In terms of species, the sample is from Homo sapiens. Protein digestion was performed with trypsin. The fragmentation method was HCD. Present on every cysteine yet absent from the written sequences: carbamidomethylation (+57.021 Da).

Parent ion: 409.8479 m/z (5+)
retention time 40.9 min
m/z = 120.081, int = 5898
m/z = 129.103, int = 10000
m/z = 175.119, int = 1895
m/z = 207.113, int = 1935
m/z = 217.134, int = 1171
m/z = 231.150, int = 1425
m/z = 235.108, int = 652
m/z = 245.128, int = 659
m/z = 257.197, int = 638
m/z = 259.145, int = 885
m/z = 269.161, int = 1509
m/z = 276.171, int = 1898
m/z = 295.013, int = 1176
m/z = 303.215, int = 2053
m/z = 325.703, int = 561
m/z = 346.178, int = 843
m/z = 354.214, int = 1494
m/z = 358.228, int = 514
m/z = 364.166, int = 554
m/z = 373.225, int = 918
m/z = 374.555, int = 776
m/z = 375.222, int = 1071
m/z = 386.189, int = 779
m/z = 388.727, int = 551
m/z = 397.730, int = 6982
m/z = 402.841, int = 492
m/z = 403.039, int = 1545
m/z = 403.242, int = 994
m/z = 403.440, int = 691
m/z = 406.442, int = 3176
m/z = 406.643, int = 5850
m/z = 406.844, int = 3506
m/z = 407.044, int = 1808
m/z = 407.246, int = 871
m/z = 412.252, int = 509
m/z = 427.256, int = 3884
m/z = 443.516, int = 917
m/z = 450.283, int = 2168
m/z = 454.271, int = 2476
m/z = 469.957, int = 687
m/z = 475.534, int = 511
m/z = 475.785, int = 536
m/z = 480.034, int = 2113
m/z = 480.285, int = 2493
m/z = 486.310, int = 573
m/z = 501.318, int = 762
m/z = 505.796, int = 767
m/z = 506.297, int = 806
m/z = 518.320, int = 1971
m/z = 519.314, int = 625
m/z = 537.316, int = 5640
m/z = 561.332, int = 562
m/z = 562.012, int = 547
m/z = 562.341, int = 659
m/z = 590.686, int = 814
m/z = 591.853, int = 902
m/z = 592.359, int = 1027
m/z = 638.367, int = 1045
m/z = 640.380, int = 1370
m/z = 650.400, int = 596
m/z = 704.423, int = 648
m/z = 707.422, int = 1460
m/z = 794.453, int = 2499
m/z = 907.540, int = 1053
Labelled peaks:
y_1 +R: 175.119
y_2 +K: 303.215
y_3 +F: 450.283
y_4 +S: 537.316
y_4²⁺: 269.161
y_5 +L: 650.400
y_5²⁺: 325.703
y_6 +G: 707.422
y_6²⁺: 354.214
y_7 +S: 794.453
y_7²⁺: 397.730
y_8 +L: 907.540
y_8²⁺: 454.271
y_9²⁺ +K: 518.320
y_10²⁺ +F: 591.853
y_11²⁺ +P: 640.380
y_11³⁺: 427.256
y_12²⁺ +K: 704.423
y_12³⁺: 469.957
y_15³⁺ +SFK: 590.686
b_2 +KF: 276.171
b_5 +SFK: 638.367
b_8²⁺ +KPF: 505.796
y_3-NH3²⁺: 217.134
y_7-H2O²⁺: 388.727
b_2-NH3: 259.145
b_3-NH3: 346.178
b_6-NH3²⁺: 375.222
b_9-NH3²⁺: 561.332
p-NH3⁵⁺: 406.442
int(FS-CO): 207.113
int(FS): 235.108
int(PF): 245.128
int(KK): 257.197
int(KPF): 373.225
int(PFKL): 486.310
int(FKKP): 501.318
imm F: 120.081
p-NH3⁵⁺+i: 406.643
p-NH3⁵⁺+2i: 406.844
p-NH3⁵⁺+3i: 407.044
b_8²⁺+i: 506.297
y_10²⁺+i: 592.359
Putative peptide: KFSFKKPFKLSGLSFKR
Reliability: 0.99
Modified residues: none | Monoisotopic mass: 2044.1986 Da | Explained intensity: 73% | Backbone bonds with an ion: 13 of 16 | Source protein: MARCKS-related protein (MARCKSL1, P49006) | Taxon: Homo sapiens | Neutral mass: 2044.203 Da